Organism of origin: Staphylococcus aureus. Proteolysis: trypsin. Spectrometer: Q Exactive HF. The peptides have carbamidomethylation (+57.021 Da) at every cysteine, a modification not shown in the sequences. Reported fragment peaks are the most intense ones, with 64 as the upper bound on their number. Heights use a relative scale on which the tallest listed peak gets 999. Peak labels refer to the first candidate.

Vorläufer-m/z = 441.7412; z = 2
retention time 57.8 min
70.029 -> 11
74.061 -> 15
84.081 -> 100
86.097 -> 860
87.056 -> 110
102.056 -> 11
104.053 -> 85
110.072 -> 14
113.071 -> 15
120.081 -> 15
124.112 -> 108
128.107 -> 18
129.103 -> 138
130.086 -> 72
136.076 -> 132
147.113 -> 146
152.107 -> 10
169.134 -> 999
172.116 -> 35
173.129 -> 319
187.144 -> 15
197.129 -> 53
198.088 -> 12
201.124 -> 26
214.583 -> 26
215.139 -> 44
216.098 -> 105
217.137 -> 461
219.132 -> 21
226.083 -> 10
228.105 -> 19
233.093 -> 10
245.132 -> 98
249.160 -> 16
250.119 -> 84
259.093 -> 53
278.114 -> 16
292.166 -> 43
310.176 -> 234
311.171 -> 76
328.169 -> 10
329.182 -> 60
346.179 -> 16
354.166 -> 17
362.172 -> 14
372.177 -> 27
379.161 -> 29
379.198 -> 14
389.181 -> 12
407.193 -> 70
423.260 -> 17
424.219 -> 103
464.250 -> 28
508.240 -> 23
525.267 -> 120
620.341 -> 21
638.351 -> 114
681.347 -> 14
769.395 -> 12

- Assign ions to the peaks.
  y1 +K (147.113) | y2 +Y (310.176) | y3 +N (424.219) | y4 +T (525.267) | y5 +L (638.351) | y6 +M (769.395) | b2 +LM (245.132) | y1-H2O (129.103) | y1-NH3 (130.086) | y2-H2O (292.166) | y3-NH3 (407.193) | y4-NH3 (508.240) | y5-H2O (620.341) | a2 (217.137) | LT-CO internal (187.144) | LT-H2O internal (197.129) | TN-H2O internal (198.088) | LT internal (215.139) | TN internal (216.098) | NY-CO internal (250.119) | NY internal (278.114) | LTN-H2O internal (311.171) | MLT-H2O internal (328.169) | LTN internal (329.182) | MLT internal (346.179) | TNY internal (379.161) | immonium T (74.061) | immonium K-NH3 (84.081) | immonium L/I (86.097) | immonium N (87.056) | immonium M (104.053) | immonium Y (136.076)

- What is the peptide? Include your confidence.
  LMLTNYK (very high, 99%)

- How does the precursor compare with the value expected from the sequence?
  Since the calculated m/z is 441.7413, the error works out to -0.3 ppm.